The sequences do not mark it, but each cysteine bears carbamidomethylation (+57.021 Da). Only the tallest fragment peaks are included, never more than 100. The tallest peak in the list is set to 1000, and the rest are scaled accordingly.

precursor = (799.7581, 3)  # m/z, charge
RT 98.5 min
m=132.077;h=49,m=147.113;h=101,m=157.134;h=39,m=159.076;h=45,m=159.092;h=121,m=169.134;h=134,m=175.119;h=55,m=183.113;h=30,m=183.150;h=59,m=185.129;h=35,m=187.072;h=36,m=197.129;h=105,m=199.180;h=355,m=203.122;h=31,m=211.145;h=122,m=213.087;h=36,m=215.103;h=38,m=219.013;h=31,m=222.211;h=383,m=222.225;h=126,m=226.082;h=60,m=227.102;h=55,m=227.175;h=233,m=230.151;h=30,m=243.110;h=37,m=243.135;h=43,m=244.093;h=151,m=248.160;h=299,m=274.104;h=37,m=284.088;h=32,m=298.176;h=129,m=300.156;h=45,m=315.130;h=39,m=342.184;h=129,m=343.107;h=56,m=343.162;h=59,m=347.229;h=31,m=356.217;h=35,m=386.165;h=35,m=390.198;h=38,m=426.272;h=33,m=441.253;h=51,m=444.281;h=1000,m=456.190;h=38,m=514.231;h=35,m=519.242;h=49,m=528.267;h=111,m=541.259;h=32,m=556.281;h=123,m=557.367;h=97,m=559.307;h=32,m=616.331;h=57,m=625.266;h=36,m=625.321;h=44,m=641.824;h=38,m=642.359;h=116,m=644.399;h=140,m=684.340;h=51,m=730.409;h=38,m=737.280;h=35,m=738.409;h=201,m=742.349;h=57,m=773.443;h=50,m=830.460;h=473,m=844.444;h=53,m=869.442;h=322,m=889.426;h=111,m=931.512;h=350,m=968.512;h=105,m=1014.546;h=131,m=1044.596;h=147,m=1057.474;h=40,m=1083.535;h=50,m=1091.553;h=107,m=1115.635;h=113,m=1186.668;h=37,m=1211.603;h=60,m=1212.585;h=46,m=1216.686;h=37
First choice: LLEGDPLMVDQAALTGESLPVTK
How sure: 99%
Elemental formula: C105H177N25O36S
Calculated monoisotopic mass: 2396.2509 Da
Bonds covered: 20 of 22
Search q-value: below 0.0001
Organism: Cajanus cajan
Stretches of unproven order: G4-D5
Fragment matches: 147.113 [y1+]; 157.134 [internal AL-CO]; 159.076 [internal TG]; 169.134 [internal PV-CO]; 183.150 [internal PL-CO]; 185.129 [internal AL]; 187.072 [internal EG]; 197.129 [internal PV]; 199.180 [a2+]; 211.145 [internal PL]; 213.087 [internal DP]; 215.103 [internal VD]; 227.175 [b2+]; 230.151 [y2-H2O+]; 243.135 [internal LE]; 244.093 [internal DQ]; 248.160 [y2+]; 274.104 [internal GES]; 298.176 [internal SLP]; 300.156 [internal LEG]; 315.130 [internal DQA]; 342.184 [internal PLM]; 343.162 [internal VDQ]; 347.229 [y3+]; 356.217 [b3+]; 386.165 [internal DQAA]; 426.272 [y4-H2O+]; 441.253 [internal PLMV]; 444.281 [y4+]; 528.267 [b5+]; 556.281 [internal PLMVD]; 557.367 [y5+]; 625.321 [b6+]; 644.399 [y6+]; 684.340 [internal PLMVDQ]; 738.409 [b7+]; 773.443 [y7+]; 830.460 [y8+]; 869.442 [b8+]; 931.512 [y9+]; 968.512 [b9+]; 1044.596 [y10+]; 1083.535 [b10+]; 1115.635 [y11+]; 1186.668 [y12+]; 1211.603 [b11+]

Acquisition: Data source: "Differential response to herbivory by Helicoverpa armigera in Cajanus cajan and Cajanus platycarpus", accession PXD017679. The sample was sourced from Cajanus cajan. Sample conditions: material: leaf. Peptides were generated by digestion with trypsin. The instrument used was Q Exactive HF.